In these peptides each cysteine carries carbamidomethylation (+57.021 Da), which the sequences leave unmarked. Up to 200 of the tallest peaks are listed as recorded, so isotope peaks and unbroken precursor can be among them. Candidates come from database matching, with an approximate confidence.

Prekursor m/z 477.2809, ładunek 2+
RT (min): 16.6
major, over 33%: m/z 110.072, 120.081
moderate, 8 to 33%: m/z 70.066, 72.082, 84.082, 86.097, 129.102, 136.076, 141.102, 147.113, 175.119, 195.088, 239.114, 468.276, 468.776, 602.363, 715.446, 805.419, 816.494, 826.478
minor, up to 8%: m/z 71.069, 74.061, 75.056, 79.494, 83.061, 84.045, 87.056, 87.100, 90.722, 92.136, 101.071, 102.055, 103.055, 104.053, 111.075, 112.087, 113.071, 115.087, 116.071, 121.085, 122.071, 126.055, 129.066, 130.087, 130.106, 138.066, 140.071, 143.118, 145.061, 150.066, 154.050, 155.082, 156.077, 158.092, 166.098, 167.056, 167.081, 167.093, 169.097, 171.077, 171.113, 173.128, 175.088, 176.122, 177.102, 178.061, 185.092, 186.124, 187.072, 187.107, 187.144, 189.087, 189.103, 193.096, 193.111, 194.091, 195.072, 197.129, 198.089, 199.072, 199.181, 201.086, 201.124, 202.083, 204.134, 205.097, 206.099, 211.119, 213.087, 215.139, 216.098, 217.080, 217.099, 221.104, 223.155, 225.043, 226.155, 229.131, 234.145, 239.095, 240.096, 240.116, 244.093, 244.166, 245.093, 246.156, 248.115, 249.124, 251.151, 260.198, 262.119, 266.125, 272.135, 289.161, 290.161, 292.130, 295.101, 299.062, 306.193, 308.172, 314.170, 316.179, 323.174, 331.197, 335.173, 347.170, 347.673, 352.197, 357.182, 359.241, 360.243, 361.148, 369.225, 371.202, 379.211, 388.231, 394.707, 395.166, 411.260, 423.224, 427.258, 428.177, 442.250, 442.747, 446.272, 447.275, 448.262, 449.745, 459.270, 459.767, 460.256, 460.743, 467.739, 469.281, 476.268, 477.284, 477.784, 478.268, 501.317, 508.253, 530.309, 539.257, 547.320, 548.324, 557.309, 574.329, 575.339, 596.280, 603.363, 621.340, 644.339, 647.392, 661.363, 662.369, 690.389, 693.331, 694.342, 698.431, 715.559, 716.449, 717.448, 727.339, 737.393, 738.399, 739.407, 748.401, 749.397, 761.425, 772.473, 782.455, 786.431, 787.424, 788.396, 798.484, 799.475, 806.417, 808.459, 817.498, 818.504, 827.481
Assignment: HTLTLVNR
Match confidence: 0.99
Modified residues: none; Elemental formula: C41H72N14O12; Calculated monoisotopic mass: 952.5454 Da; Intensity explained: 38%; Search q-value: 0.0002; Measured neutral mass: 952.547 Da; Order not fixed by the main ion series: none
Identified fragments: 175.119 (y1), 289.161 (y2), 388.231 (y3), 501.317 (y4), 602.363 (y5), 715.446 (y6), 816.494 (y7), 239.114 (b2), 352.197 (b3), 158.092 (y1-NH3), 272.135 (y2-NH3), 371.202 (y3-NH3), 798.484 (y7-H2O), 799.475 (y7-NH3), 221.104 (b2-H2O), 647.392 (b6-H2O), 761.425 (b7-H2O), 211.119 (a2), 468.276 (parent-H2O 2+), 477.284 (parent 2+), 72.082 (Imm-V), 74.061 (Imm-T), 86.097 (Imm-L/I), 87.056 (Imm-N), 110.072 (Imm-H), 112.087 (Imm-R-NH3), 87.100 (Imm-L/I iso1), 111.075 (Imm-H iso1), 176.122 (y1 iso1), 240.116 (b2 iso1), 468.776 (parent-H2O 2+ iso1), 469.281 (parent-H2O 2+ iso2), 477.784 (parent 2+ iso1), 603.363 (y5 iso1), 716.449 (y6 iso1), 717.448 (y6 iso2), 817.498 (y7 iso1), 818.504 (y7 iso2)
Probably co-isolated: GHAEILMGK, 2+, precursor 478.26. Ions: 147.113 (y1), 195.088 (b2), 204.134 (y2), 266.125 (b3), 335.173 (y3), 395.166 (b4), 448.262 (y4), 508.253 (b5), 621.340 (b6), 690.389 (y6)

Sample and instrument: The proteins were cleaved with trypsin. These are HCD spectra.